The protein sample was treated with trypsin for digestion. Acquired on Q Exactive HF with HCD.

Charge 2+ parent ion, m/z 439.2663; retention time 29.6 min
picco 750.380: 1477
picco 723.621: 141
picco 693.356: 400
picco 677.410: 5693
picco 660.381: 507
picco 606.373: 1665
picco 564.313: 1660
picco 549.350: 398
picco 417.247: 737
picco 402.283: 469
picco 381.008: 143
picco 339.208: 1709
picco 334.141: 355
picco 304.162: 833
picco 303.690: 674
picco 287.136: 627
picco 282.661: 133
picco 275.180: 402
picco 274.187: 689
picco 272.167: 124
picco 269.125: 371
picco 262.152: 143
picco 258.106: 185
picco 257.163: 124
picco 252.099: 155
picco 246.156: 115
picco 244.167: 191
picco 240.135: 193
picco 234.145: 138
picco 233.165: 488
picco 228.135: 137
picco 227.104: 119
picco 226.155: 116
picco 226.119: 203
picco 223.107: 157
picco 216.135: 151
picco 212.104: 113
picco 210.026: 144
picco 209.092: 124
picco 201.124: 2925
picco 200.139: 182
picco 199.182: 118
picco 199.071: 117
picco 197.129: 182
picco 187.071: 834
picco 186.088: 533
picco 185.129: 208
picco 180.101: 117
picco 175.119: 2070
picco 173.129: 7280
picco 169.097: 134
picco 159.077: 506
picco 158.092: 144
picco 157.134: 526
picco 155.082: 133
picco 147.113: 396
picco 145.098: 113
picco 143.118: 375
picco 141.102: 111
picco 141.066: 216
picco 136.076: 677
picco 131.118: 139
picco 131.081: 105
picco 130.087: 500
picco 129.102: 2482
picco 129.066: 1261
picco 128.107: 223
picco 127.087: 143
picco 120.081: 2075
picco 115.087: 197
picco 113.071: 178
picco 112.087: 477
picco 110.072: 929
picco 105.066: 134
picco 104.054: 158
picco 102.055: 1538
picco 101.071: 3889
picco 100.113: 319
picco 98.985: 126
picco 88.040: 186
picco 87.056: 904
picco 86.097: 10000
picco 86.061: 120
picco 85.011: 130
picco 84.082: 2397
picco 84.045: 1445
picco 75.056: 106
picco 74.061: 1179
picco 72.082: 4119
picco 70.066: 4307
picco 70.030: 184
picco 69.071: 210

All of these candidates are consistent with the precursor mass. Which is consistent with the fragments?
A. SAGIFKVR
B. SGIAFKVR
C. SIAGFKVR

Answer: C
Totals of matched b and y ions: 6 for A, 5 for B and 10 for C.

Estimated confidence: almost certain, 99%
Interpreted peaks: Imm-V (72.082); Imm-K-NH3 (84.082); Imm-L/I (86.097); int AG-CO (101.071); Imm-R-NH3 (112.087); Imm-F (120.081); int AG (129.066); int IA-CO (157.134); y1-NH3 (158.092); a2 (173.129); y1 (175.119); int IA (185.129); b2 (201.124); a3 (244.167); y2-NH3 (257.163); y2 (274.187); y4++ (275.180); y5++ (303.690); y6++ (339.208); y3 (402.283); y4 (549.350); y5 (606.373); y6-NH3 (660.381); y6 (677.410)